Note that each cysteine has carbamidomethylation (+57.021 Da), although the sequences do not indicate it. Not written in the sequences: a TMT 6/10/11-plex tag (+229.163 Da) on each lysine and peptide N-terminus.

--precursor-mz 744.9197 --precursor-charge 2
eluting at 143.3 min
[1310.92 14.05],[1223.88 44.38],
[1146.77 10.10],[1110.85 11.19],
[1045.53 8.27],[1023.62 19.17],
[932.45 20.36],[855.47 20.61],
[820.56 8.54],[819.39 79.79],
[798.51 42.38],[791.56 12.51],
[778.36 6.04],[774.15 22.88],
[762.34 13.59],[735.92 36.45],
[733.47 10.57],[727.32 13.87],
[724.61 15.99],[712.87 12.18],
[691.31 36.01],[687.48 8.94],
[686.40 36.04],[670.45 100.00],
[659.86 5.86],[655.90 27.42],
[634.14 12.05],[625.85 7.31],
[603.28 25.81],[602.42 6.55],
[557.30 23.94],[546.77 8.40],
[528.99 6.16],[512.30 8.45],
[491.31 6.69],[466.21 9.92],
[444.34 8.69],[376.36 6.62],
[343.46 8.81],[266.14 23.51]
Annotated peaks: b4 at 670.45; y9 at 819.39; b11 at 1223.88; b6 at 798.51; p-H2O²⁺ at 735.92; y7 at 691.31; b3 at 557.30; y2 at 266.14; b7 at 855.47; y10 at 932.45; b9 at 1023.62; b12 at 1310.92; b5 at 727.32; y8 at 762.34; y6 at 634.14; b10 at 1110.85; y12 at 1146.77; y4 at 466.21; b1 at 343.46; b2 at 444.34; y9 M+1 at 820.56; y11 at 1045.53
Rank 1: ITLIGAGPASLSC
Chance of being right: 99%
Alternative assignments: none in contention
Precursor error: +1.9 ppm; Matched intensity: 71%; Source protein: dihydropyrimidine dehydrogenase (NADP(+)) (PAPYR_7651, A0ABQ8UI72); Taxon: Paratrimastix pyriformis; Peptide ends: one end was not made by the enzyme

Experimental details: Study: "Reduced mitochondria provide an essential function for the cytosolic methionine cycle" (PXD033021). The sample analysed here came from Paratrimastix pyriformis. Sample details: material: cells; tmt channels: differential centrifugation subcellular fractions (LOPIT). The proteins were cleaved with trypsin. Fragmentation was carried out by CID, with Orbitrap Fusion as the instrument. Fragment tolerance: 0.5 m/z.